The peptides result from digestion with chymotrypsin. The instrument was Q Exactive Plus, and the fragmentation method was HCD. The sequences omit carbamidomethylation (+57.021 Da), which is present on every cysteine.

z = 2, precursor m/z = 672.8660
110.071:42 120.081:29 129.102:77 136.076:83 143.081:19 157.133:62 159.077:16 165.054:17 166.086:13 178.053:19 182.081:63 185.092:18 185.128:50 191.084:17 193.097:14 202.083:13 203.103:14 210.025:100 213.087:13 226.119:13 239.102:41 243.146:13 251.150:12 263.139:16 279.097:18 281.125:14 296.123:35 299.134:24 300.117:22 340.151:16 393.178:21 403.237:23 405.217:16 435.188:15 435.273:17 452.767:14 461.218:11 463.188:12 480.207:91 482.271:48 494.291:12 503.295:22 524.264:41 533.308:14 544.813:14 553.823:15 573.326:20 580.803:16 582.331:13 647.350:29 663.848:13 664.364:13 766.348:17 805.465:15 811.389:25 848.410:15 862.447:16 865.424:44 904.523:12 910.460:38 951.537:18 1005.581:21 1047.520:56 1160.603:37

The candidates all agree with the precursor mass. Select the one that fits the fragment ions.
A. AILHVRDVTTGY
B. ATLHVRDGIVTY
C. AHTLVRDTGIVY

A, sequence AILHVRDVTTGY.

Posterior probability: 0.99
Peaks accounted for:
110.071 → H immonium
136.076 → Y immonium
157.133 → a2
159.077 → int. TG
182.081 → y1
185.092 → int. TT-H2O
185.128 → b2
203.103 → int. TT
239.102 → y2
251.150 → int. LH
340.151 → y3
403.237 → b7^2
435.273 → b4
452.767 → b8^2
494.291 → b9-H2O^2
503.295 → b9^2
524.264 → y9^2
544.813 → b10-H2O^2
553.823 → b10^2
573.326 → b11-H2O^2
580.803 → y10^2
582.331 → b11^2
805.465 → b7
811.389 → y7
910.460 → y8
1005.581 → b9
1047.520 → y9
1160.603 → y10